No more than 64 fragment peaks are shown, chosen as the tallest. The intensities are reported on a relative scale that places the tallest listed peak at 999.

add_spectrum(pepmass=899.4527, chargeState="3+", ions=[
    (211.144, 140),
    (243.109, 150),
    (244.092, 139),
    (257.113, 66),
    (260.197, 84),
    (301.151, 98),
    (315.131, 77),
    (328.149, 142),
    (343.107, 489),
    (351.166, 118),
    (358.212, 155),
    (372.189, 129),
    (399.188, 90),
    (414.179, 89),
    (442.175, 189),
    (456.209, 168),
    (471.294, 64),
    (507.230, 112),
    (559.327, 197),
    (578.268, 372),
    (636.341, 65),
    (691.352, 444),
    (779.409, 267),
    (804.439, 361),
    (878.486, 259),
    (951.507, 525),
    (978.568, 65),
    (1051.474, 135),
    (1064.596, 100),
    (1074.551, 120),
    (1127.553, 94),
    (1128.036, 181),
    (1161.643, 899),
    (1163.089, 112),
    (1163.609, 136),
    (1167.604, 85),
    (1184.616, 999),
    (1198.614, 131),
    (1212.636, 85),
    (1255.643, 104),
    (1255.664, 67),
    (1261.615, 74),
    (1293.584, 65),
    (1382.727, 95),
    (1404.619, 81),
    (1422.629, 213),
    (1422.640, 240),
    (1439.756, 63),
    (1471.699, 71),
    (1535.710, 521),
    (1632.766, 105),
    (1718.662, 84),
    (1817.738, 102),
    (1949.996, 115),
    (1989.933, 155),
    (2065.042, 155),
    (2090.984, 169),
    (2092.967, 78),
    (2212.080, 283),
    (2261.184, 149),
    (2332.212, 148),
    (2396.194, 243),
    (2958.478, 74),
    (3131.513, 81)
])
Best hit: TAQALM[Oxidation]DFNREELPLFILANW[Dioxidation]R
How sure: 0.85
Mods: oxidation on M6 and dioxidation on W21 | Precursor error: -2.4 ppm | Explained intensity: 50% | Bonds covered: 15 of 21 | Measured neutral mass: 2695.336 Da | Order not fixed by the main ion series: T1-Q3, F8-E11, N20-W21
Labelled peaks: 1161.64 y9+, 951.51 y7+, 1535.71 b13+, 691.35 y5+, 578.27 y4+, 804.44 y6+, 2212.08 y17+, 2396.19 y19+, 1422.63 b12+, 358.21 internal PLF, 2065.04 y16+, 2261.18 y18-CH4SO+, 2332.21 y19-CH4SO+, 211.14 internal LP, 1198.61 y19++, 372.19 b4+, 1950.00 y15+, 1163.09 y18++, 507.23 y3+, 1632.77 b14+, 1064.60 y8+, 301.15 b3+, 1404.62 b12-H2O+, 1261.62 b21++, 1293.58 b11+, 471.29 internal LPLF

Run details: The sample was obtained from Arabidopsis thaliana. Sample details: strain: Col-0; material: root; treatment: biotin 150 µM, 1 h; extract: streptavidin pull-down of biotinylated proteins. Protein cleavage by trypsin. Instrument of acquisition: Q Exactive HF. Multiply charged fragments may be listed at their singly charged m/z, since the data were charge-deconvoluted.